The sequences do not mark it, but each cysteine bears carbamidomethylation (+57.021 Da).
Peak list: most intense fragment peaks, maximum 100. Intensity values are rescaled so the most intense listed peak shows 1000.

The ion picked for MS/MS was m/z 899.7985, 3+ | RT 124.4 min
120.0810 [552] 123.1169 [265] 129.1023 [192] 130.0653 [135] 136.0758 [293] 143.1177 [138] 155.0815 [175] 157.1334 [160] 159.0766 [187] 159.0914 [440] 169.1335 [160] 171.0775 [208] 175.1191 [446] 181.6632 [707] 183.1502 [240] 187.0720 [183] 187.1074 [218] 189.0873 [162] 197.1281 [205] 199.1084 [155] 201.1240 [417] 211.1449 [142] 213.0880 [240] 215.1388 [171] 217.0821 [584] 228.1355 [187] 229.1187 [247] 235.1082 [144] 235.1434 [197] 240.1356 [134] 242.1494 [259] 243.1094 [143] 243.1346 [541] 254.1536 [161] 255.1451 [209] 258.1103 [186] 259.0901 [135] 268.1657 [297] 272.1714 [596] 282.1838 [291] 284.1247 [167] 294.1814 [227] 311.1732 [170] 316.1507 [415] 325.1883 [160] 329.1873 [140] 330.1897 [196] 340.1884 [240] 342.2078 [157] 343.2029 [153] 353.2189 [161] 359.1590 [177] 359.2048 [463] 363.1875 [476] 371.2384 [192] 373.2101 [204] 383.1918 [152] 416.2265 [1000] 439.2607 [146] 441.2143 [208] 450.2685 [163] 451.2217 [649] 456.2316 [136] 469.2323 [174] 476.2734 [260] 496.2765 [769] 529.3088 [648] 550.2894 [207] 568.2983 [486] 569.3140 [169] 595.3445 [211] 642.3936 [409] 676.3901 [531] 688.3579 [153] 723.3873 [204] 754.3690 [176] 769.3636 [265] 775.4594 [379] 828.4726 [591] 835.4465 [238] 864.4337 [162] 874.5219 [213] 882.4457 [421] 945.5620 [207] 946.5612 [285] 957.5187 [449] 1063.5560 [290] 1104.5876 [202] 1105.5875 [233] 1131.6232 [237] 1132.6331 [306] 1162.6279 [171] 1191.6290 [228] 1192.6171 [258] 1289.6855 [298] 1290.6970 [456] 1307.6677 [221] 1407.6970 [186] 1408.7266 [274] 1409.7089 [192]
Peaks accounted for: 120.0810 -> Imm-F, 159.0914 -> Imm-W, 175.1191 -> y1, 199.1084 -> a2, 255.1451 -> y2-NH3, 268.1657 -> int(PGL), 272.1714 -> y2, 340.1884 -> b3, 359.2048 -> y3, 383.1918 -> int(EVPG), 416.2265 -> y4, 451.2217 -> b4-H2O, 469.2323 -> b4, 496.2765 -> int(PGLLD), 529.3088 -> y5, 550.2894 -> b5-H2O, 568.2983 -> b5, 595.3445 -> int(PGLLDV), 642.3936 -> y6, 828.4726 -> y7, 835.4465 -> b8, 957.5187 -> y8, 1063.5560 -> b10, 1104.5876 -> y9, 1105.5875 -> y9 isotope, 1162.6279 -> b11, 1191.6290 -> y10, 1290.6970 -> b12, 1407.6970 -> y12
Likeliest peptide: EPLEVPGLLDVQTDSFEWLIGSPR
Chance of being right: 99%
Formula: C123H189N29O39; Theoretical neutral mass: 2696.3697 Da; Precursor mass error: +1.5 ppm; Explained intensity: 40%; Bond coverage: 17 of 23; Protein: DNA-directed RNA polymerase subunit beta (rpoB, P9WGY9); Residues: 46-69; Species: Mycobacterium tuberculosis

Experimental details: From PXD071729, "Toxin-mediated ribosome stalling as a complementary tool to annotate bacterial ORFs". Organism(s): Mycobacterium tuberculosis H37Rv. The sample was digested using trypsin. Instrument of acquisition: Orbitrap Eclipse.